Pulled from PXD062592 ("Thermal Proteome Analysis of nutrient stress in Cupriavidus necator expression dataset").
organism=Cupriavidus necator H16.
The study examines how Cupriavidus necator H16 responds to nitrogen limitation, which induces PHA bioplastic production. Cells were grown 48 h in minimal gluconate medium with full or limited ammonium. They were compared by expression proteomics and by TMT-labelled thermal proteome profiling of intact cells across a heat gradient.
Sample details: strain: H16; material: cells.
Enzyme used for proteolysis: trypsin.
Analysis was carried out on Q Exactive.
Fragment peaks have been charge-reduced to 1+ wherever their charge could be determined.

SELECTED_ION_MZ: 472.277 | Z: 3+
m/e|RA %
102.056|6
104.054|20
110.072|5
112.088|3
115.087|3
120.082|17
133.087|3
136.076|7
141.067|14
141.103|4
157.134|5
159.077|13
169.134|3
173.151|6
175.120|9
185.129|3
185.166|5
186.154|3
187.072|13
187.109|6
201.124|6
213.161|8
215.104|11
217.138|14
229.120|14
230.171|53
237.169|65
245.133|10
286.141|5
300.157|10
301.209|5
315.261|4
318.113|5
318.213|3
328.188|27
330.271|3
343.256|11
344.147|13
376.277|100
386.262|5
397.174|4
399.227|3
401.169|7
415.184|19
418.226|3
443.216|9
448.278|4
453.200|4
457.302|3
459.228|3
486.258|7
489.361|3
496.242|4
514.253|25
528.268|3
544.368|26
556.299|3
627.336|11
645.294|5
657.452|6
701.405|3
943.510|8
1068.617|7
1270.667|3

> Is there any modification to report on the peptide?
Yes. Present: a TMT 6/10/11-plex tag on K11.

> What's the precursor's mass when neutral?
Taking the proton mass 1.00728 off the m/z and then multiplying by 3 gives 1413.809 Da.

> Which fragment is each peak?
y1 (376.277), y2^2 (237.169), y3 (544.368), y4 (657.452), b2 (187.072), b3 (300.157), b4 (415.184), b5 (514.253), b6 (627.336), b4-H2O (397.174), b5-H2O (496.242), a2 (159.077), a5 (486.258), int IA-CO (157.134), int IA (185.129), int VI-CO (185.166), int DV-CO (187.109), int DL-CO (201.124), int VI (213.161), int DV (215.104), int IM-CO (217.138), int DL (229.120), int IM (245.133), int LDV (328.188), int DLD (344.147), int DLDV (443.216), int DVIM (459.228), imm(M) (104.054), cleaved tag (230.171)

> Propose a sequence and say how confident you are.
1. ADLDVIMIAPK[+229.1629] (prob. 99%)

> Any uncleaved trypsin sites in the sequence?
None were missed.

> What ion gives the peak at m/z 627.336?
That peak, m/z 627.336, is b6: the first 6 residues (ADLDVI), charge 1+.

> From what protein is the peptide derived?
Ketol-acid reductoisomerase (NADP(+)) (ilvC, Q0KCU2), residues 120 to 130.

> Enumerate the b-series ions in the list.
b2, b3, b4, b5 and b6.